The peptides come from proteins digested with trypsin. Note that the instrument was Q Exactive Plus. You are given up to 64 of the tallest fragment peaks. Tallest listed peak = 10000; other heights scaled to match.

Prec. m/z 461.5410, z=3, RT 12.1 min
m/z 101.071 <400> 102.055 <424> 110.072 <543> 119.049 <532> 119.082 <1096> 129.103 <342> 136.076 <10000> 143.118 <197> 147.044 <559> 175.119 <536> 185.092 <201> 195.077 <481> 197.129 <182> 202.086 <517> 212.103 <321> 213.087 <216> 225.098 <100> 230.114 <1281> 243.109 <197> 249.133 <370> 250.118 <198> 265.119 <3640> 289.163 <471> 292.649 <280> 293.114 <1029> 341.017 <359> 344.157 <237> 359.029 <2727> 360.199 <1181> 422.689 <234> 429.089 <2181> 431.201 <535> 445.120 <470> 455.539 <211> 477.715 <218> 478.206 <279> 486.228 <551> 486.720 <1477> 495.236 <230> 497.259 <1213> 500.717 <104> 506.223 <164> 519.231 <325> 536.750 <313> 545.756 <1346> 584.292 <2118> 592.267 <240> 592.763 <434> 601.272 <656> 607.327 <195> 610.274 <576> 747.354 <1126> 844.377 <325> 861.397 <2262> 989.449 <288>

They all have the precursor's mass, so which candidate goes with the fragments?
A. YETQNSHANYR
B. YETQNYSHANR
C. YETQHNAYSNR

B. Tally of matched b and y ions: 9 for A, 15 for B and 10 for C.

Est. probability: 99%
Explained peaks:
- y1, 175.119
- y2, 289.163
- y3, 360.199
- y4, 497.259
- y4(2+), 249.133
- y5, 584.292
- y5(2+), 292.649
- y6, 747.354
- y7, 861.397
- y7(2+), 431.201
- y8, 989.449
- y8(2+), 495.236
- y9(2+), 545.756
- y10(2+), 610.274
- b2, 293.114
- y7-NH3, 844.377
- y7-NH3(2+), 422.689
- y8-H2O(2+), 486.228
- y8-NH3(2+), 486.720
- y9-H2O(2+), 536.750
- y10-H2O(2+), 601.272
- a2, 265.119
- precursor-H2O(3+), 455.539
- internal TQ-H2O, 212.103
- internal SH, 225.098
- internal TQ, 230.114
- internal QN, 243.109
- internal TQN, 344.157
- imm(Q), 101.071
- imm(E), 102.055
- imm(H), 110.072
- imm(Y), 136.076